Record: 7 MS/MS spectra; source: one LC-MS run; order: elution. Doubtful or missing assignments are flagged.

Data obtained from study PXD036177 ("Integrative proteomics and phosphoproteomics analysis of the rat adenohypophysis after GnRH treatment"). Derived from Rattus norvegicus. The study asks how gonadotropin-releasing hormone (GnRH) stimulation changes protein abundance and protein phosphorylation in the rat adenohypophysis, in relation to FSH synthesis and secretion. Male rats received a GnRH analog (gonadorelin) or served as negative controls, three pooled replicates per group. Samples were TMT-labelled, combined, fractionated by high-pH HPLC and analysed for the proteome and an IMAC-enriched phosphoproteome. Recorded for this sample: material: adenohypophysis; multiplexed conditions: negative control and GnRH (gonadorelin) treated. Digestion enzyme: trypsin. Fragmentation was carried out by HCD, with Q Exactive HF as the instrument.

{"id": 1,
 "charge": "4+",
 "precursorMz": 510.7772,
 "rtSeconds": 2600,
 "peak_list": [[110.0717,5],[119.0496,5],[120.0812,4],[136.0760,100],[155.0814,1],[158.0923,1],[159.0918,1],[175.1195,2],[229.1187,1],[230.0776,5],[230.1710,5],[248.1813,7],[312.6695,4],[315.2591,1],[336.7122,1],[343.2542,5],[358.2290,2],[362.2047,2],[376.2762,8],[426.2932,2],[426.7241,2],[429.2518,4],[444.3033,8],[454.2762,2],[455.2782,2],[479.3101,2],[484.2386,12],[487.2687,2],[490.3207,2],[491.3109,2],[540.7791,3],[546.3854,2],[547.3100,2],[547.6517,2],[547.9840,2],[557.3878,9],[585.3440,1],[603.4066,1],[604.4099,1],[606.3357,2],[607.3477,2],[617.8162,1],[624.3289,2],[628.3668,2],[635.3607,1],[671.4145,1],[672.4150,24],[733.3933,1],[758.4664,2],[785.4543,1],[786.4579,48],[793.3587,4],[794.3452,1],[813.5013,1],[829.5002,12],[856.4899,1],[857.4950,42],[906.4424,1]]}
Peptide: [+229.1629]-LTLDQGSVQGPPPESER isolated at M+1 (low)
What each peak is: 158.0923 y_1-NH3, 175.1195 y_1, 230.1710 tag ion, 315.2591 a_1, 343.2542 b_1, 426.2932 b_2-H2O, 444.3033 b_2, 557.3878 b_3, 672.4150 b_4, 829.5002 a_6, 857.4950 b_6

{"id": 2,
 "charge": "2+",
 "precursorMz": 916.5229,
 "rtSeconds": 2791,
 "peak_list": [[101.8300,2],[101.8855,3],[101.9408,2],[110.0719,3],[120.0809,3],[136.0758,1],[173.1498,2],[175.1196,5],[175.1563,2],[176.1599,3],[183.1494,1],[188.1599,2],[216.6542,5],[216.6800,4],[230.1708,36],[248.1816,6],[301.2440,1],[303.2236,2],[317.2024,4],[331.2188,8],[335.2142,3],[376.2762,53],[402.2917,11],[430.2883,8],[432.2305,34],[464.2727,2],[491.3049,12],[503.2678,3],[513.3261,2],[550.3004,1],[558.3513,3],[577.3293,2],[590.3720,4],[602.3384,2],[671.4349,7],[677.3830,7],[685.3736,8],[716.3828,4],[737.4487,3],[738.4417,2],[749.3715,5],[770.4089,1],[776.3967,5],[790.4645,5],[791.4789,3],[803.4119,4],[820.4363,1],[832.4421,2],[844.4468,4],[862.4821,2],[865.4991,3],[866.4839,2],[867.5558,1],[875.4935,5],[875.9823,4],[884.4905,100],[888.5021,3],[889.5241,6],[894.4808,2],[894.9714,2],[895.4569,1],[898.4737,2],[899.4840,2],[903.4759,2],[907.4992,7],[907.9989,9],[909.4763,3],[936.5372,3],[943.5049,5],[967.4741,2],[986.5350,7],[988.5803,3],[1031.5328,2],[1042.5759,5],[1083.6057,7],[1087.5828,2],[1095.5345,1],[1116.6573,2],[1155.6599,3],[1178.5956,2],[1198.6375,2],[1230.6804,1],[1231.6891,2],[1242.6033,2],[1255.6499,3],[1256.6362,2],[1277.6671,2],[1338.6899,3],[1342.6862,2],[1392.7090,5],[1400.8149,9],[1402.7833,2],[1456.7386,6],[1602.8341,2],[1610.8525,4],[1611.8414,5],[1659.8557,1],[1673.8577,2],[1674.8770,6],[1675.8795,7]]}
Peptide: [+229.1629]-SN[+0.9840]AVNQVVLWDK[+229.1629] (very high)
PTMs: a TMT 6/10/11-plex tag on the N-terminus, deamidation on N2 and a TMT 6/10/11-plex tag on K12
Monoisotopic mass: 1831.0245 Da
What each peak is: 230.1708 tag ion, 317.2024 b_1, 376.2762 y_1, 432.2305 b_2, 491.3049 y_2, 503.2678 b_3, 602.3384 b_4, 677.3830 y_3, 716.3828 b_5, 790.4645 y_4, 844.4468 b_6, 889.5241 y_5, 907.9989 p-NH3++, 943.5049 b_7, 1042.5759 b_8, 1116.6573 y_7, 1155.6599 b_9, 1400.8149 y_10

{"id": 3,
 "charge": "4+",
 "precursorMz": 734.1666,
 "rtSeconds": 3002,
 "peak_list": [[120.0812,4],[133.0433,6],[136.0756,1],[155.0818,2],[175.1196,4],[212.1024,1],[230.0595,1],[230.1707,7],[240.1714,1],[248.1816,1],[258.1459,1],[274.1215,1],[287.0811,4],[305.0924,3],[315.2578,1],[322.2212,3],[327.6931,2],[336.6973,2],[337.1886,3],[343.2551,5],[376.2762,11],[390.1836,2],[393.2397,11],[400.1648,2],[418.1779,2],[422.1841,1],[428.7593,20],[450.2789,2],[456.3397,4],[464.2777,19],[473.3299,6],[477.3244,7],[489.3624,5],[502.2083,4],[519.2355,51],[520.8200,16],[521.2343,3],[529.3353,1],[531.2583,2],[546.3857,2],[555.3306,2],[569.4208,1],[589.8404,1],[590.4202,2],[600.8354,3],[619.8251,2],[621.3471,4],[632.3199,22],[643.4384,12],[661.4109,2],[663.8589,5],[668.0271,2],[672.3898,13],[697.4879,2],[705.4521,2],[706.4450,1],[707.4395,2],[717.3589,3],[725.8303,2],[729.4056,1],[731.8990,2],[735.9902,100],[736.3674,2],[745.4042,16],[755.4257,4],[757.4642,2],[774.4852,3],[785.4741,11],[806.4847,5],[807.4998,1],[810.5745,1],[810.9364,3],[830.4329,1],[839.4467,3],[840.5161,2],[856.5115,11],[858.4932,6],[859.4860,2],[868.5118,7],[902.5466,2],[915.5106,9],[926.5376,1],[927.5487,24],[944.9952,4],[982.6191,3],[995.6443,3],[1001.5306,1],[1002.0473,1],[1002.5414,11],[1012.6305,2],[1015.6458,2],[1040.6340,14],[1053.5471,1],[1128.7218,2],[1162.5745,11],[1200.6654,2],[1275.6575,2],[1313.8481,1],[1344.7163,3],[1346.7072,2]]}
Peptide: [+229.1629]-GPSIGGGLPGISIQGPEGNLQMPGIK[+229.1629] isolated at M+1 (high)
PTMs: a TMT 6/10/11-plex tag on the N-terminus and a TMT 6/10/11-plex tag on K26
Monoisotopic mass: 2931.6258 Da
What each peak is: 230.1707 tag ion, 322.2212 y_4++, 376.2762 y_1, 489.3624 y_2, 546.3857 y_3, 643.4384 y_4, 729.4056 p-H2O++++, 755.4257 b_7, 757.4642 y_5-NH3, 774.4852 y_5, 840.5161 a_8, 868.5118 b_8, 902.5466 y_6

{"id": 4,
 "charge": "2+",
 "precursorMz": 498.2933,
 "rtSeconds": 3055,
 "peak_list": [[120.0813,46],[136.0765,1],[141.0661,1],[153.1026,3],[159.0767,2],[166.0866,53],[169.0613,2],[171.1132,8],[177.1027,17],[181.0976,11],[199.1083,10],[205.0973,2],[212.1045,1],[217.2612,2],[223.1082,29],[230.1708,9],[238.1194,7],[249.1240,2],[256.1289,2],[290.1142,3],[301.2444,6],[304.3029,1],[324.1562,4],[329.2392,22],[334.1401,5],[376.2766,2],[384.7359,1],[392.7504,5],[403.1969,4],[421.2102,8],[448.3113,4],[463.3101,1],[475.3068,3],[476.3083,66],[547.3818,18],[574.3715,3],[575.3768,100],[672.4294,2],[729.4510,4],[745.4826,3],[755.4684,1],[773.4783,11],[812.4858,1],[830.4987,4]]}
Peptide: [+229.1629]-VFVPTGF (very high)
PTMs: a TMT 6/10/11-plex tag on the N-terminus
Monoisotopic mass: 994.5691 Da
What each peak is: 120.0813 imm. F, 141.0661 TG-H2O internal, 159.0767 TG internal, 166.0866 y_1, 171.1132 PT-CO internal, 181.0976 PT-H2O internal, 199.1083 PT internal, 205.0973 y_2-H2O, 223.1082 y_2, 230.1708 tag ion, 238.1194 PTG-H2O internal, 256.1289 PTG internal, 301.2444 a_1, 324.1562 y_3, 329.2392 b_1, 403.1969 y_4-H2O, 421.2102 y_4, 448.3113 a_2, 476.3083 b_2, 547.3818 a_3, 575.3768 b_3, 672.4294 b_4, 745.4826 a_5, 755.4684 b_5-H2O, 773.4783 b_5, 812.4858 b_6-H2O, 830.4987 b_6

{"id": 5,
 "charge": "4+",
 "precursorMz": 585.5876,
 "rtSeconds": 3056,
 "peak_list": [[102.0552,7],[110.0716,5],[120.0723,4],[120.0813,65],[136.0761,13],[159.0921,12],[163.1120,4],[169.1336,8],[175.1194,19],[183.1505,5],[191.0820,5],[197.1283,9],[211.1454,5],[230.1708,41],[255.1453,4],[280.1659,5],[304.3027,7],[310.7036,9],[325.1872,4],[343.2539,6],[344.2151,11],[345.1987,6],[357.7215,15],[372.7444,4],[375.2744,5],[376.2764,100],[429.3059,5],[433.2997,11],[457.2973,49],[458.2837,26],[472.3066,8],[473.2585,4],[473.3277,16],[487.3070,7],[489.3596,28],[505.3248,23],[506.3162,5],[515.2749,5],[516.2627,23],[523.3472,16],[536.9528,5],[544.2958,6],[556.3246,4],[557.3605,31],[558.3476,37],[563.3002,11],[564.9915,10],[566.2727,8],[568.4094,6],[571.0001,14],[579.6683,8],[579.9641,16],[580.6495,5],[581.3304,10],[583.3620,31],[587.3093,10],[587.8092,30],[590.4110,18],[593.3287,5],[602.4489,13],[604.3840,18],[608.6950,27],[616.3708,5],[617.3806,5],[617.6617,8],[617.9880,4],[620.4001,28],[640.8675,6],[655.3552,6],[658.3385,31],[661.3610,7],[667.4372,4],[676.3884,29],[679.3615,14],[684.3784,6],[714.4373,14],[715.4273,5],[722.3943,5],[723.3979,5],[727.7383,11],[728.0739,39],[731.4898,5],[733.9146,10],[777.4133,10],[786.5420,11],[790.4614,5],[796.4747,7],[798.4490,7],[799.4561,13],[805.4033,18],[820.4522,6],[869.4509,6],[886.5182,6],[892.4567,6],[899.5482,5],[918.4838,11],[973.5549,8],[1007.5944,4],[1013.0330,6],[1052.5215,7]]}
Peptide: [+229.1629]-NGDGK[+229.1629]EDLIWEILK[+229.1629], carrying a sodium ion in place of a proton (+21.982 Da) at an undetermined site (high)
What each peak is: 102.0552 imm. E, 159.0921 imm. W, 230.1708 tag ion, 344.2151 b_1, 376.2764 y_1, 489.3596 y_2, 516.2627 b_3, 581.3304 p-NH3++++, 583.3620 y_7++, 587.8092 b_7++, 602.4489 y_3, 608.6950 y_11+++, 640.8675 y_8++, 869.4509 b_11++

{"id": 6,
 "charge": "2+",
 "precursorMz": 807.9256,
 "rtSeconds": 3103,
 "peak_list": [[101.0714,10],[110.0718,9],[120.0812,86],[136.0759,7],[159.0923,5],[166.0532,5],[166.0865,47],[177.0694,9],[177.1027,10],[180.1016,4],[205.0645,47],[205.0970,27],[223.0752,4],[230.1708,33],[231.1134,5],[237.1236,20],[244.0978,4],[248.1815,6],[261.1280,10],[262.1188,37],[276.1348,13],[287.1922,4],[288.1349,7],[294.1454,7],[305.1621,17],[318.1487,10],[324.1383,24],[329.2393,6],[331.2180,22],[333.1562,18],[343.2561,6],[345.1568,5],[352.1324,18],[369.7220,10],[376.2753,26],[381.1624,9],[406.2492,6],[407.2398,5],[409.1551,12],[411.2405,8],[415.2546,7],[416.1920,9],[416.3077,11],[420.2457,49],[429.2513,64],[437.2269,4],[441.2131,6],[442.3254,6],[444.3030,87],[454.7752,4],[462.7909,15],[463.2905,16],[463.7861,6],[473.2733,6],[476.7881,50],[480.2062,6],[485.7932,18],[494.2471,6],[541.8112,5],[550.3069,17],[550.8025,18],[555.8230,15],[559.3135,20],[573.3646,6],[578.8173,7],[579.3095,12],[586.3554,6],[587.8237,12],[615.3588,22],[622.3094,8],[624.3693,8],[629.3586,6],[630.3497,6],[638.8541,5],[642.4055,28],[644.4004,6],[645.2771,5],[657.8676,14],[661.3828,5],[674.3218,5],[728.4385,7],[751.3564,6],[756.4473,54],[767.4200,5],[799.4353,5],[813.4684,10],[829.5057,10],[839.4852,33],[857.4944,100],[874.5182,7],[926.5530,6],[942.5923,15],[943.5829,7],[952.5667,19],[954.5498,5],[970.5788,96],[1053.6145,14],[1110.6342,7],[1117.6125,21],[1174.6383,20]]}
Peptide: [+229.1629]-TLPTNTLM[+15.9949]GFGAF (very high)
PTMs: a TMT 6/10/11-plex tag on the N-terminus and oxidation on M8
Monoisotopic mass: 1613.8326 Da
What each peak is: 120.0812 imm. F, 166.0865 y_1, 230.1708 tag ion, 237.1236 y_2, 262.1188 GFG internal, 276.1348 y_3-H2O, 294.1454 y_3, 318.1487 LM[+15.9949]G internal, 331.2180 b_1, 333.1562 GFGA internal, 352.1324 M[+15.9949]GF internal, 409.1551 M[+15.9949]GFG internal, 416.3077 a_2, 441.2131 y_4, 444.3030 b_2, 642.4055 b_4, 645.2771 y_6, 674.3218 PTNTLM[+15.9949] internal, 756.4473 b_5, 839.4852 b_6-H2O, 857.4944 b_6, 952.5667 b_7-H2O, 970.5788 b_7, 1053.6145 b_8-CH4SO, 1110.6342 b_9-CH4SO, 1117.6125 b_8, 1174.6383 b_9

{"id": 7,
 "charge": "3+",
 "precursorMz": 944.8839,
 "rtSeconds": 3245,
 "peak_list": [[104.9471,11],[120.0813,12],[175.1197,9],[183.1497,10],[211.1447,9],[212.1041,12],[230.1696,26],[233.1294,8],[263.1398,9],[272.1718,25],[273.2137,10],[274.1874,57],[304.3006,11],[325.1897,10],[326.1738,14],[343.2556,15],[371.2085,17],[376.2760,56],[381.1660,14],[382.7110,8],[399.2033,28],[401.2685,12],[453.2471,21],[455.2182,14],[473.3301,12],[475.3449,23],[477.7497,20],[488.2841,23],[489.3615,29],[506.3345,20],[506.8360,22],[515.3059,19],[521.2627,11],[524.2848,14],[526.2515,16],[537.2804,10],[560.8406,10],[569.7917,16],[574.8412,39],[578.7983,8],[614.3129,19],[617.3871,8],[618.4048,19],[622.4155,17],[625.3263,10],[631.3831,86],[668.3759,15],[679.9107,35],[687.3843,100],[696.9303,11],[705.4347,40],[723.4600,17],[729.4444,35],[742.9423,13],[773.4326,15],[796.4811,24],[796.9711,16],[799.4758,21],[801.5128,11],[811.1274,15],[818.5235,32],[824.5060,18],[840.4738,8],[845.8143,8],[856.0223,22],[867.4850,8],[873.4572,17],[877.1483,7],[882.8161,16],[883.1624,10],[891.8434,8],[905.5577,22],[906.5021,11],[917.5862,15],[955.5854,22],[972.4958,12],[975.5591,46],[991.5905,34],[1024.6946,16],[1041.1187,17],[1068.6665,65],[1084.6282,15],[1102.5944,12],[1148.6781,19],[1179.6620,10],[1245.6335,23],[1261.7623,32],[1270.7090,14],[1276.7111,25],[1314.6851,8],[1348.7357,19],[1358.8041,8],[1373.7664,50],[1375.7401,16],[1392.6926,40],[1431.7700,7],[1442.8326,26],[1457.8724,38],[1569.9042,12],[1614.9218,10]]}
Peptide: [+229.1629]-K[+229.1629]VDFAELPVPPGFPPIPGLEPR isolated at M+2 (very high)
PTMs: a TMT 6/10/11-plex tag on the N-terminus and a TMT 6/10/11-plex tag on K1
Monoisotopic mass: 2829.6199 Da
What each peak is: 120.0813 imm. F, 175.1197 y_1, 230.1696 tag ion, 272.1718 y_2, 326.1738 y_6-NH3++, 399.2033 PPGF internal, 401.2685 b_3++, 488.2841 y_9++, 574.8412 b_6++, 631.3831 b_7++, 668.3759 y_6, 679.9107 b_8++, 687.3843 y_13++, 729.4444 b_9++, 801.5128 b_3, 906.5021 y_17++, 975.5591 y_9, 1148.6781 b_6, 1179.6620 y_11, 1261.7623 b_7, 1276.7111 y_12, 1358.8041 b_8, 1373.7664 y_13, 1457.8724 b_9, 1569.9042 y_15